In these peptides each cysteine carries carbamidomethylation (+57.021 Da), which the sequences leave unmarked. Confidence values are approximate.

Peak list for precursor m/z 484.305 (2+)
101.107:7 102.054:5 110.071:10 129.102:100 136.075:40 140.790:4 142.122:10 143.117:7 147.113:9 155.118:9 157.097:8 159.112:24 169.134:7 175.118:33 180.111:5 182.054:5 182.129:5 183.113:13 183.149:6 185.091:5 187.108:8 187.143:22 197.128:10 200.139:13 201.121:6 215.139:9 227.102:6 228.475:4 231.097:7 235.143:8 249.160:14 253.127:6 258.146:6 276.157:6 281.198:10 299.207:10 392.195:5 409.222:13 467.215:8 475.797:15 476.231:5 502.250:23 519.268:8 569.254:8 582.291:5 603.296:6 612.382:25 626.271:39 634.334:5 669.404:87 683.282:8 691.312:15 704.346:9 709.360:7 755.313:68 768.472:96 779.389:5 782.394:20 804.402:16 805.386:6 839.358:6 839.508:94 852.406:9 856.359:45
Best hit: KAVGPQLVR, confident
Modifications: none
Molecular formula: C43H78N14O11
Calculated mass: 966.5974 Da
Matched intensity: 37%
Backbone bonds with an ion: 5 of 8
Protein match: Retinol-binding protein 3 (RBP3, P10745)
Protein's organism: Homo sapiens
Observed mass: 966.595 Da
Annotation:
m/z 101.107: a1
m/z 175.118: y1
m/z 182.129: b2-H2O
m/z 183.113: b2-NH3
m/z 200.139: b2
m/z 281.198: b3-H2O
m/z 299.207: b3
m/z 475.797: prec-NH3^2
m/z 612.382: y5
m/z 669.404: y6
m/z 768.472: y7
m/z 839.508: y8

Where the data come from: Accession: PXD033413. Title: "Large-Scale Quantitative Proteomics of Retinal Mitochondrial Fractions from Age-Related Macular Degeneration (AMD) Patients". Source species: Homo sapiens. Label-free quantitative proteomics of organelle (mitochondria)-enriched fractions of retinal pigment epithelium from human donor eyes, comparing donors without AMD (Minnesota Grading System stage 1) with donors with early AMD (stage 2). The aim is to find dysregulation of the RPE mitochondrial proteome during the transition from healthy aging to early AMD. Sample conditions: material: retinal pigment epithelium, organelle-enriched fraction; clinical group: early AMD (Minnesota Grading System stage 2). Digestion was done with trypsin. Mass spectrometer used: Orbitrap Fusion Lumos.